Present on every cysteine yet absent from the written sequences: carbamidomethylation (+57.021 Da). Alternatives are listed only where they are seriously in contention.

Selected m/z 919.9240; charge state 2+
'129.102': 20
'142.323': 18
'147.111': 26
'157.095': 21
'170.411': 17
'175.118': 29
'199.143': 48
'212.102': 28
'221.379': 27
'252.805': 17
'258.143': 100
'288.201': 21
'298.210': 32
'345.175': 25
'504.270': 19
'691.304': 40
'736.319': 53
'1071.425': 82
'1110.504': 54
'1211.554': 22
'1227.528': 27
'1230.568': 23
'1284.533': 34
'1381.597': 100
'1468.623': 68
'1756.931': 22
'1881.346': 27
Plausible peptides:
1. SGIISPGGVGYDVNCGMR | 0.90
Elemental formula: C76H123N23O26S2
Protein: tRNA-splicing ligase RtcB (rtcB, A0A0K2GFB1)
Organism: Nitrospira moscoviensis
Fragment ions:
internal GV-CO	129.102
internal GV	157.095
y1	175.118
internal PGG	212.102
b3	258.143
y13 2+	691.304
y6	736.319
y9	1071.425
y11	1227.528
y12	1284.533
y13	1381.597
y14	1468.623

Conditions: Biological source: Nitrospira moscoviensis. Experimental condition: run type: fraction series; strain: M-1; genome: NZ_CP011801.1; material: cells; medium: NOB mineral salts medium with nitrite; setting: membrane bioreactor, steady state; extract: soluble protein fraction, high pH reversed-phase fractionated; fraction: high pH fraction 4. Enzyme used for proteolysis: trypsin. Mass spectrometer used: Q Exactive.